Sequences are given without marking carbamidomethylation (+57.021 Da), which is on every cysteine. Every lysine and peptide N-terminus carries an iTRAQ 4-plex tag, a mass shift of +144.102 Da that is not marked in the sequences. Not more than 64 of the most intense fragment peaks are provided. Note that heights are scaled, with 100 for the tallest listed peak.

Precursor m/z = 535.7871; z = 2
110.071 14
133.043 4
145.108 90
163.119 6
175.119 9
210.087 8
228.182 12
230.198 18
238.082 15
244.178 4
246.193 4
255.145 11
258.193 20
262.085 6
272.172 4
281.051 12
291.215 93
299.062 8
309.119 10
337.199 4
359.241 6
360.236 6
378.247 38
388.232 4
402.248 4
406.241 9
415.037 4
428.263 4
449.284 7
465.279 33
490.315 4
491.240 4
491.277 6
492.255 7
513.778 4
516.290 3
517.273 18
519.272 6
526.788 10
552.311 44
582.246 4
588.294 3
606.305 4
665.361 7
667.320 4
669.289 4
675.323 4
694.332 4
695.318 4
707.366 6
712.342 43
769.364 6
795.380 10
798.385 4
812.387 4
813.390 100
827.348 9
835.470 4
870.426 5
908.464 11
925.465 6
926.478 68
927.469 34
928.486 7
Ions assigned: 291.215 = y1+ +K | 378.247 = y2+ +S | 465.279 = y3+ +S | 552.311 = y4+ +S | 712.342 = y5+ +C | 813.390 = y6+ +T | 258.193 = b1+ +I | 359.241 = b2+ +T | 519.272 = b3+ +C | 606.305 = b4+ +S | 360.236 = y2-H2O+ | 694.332 = y5-H2O+ | 695.318 = y5-NH3+ | 795.380 = y6-H2O+ | 588.294 = b4-H2O+ | 675.323 = b5-H2O+ | 230.198 = a1+ | 491.277 = a3+ | 526.788 = p-H2O++ | 262.085 = TC internal | 133.043 = immonium C(cam) | 145.108 = tag ion
Sequences that fit:
* ITCSSSK [45%]
* LTCSSSK [45%]

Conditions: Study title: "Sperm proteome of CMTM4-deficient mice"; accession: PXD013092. Sample: Mus musculus. Sample conditions: material: sperm; itraq mix: Cmtm4 knockout and wild type. enzyme=trypsin. The spectra were recorded on Q Exactive.